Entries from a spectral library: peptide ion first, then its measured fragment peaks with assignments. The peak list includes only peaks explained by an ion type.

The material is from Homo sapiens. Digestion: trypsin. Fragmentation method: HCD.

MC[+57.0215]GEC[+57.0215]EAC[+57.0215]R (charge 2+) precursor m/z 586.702
102.055 (2) [Imm-E]
104.053 (40) [Imm-M]
133.043 (9) [Imm-C(cam)]
175.119 (10) [y1]
190.065 (2) [C[+57.0215]G-CO internal]
218.060 (5) [C[+57.0215]G internal]
264.083 (11) [a2]
290.080 (2) [EC[+57.0215] internal]
292.078 (22) [b2]
318.123 (3) [y2-NH3]
335.149 (6) [y2]
347.102 (9) [C[+57.0215]GE internal]
349.100 (6) [b3]
361.117 (1) [C[+57.0215]EA internal]
389.161 (1) [y3-NH3]
406.186 (14) [y3]
450.146 (2) [a4]
478.145 (3) [b4]
507.131 (2) [C[+57.0215]GEC[+57.0215] internal]
512.174 (5) [y8-H2O^2+]
521.181 (20) [y8^2+]
535.230 (12) [y4]
678.236 (2) [y5-NH3]
695.260 (33) [y5]
806.288 (2) [y6-H2O]
824.302 (12) [y6]
863.313 (2) [y7-H2O]
864.303 (3) [y7-NH3]
881.323 (100) [y7]
1024.333 (2) [y8-NH3]
1041.355 (25) [y8]
Conf.: 0.99

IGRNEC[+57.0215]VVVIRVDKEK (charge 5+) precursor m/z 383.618
102.055 (11) [Imm-E]
129.102 (42) [y1-H2O]
130.087 (20) [y1-NH3]
133.043 (14) [Imm-C(cam)]
147.113 (24) [y1]
258.145 (10) [y2-H2O]
276.155 (7) [y2]
328.173 (9) [GRN internal]
365.671 (8) [b6^2+]
404.251 (9) [y3]
435.265 (9) [y7-H2O^2+]
444.270 (25) [y7^2+]
457.214 (22) [GRNE internal]
484.801 (13) [y8-H2O^2+]
485.298 (14) [y8-H2O^2+ iso1]
493.803 (100) [y8^2+]
534.331 (8) [y9-H2O^2+]
534.830 (14) [y9-NH3^2+]
543.338 (59) [y9^2+]
570.298 (8) [b5]
592.872 (10) [y10^2+]
593.373 (10) [y10^2+ iso1]
730.326 (12) [b6]
Conf.: 0.99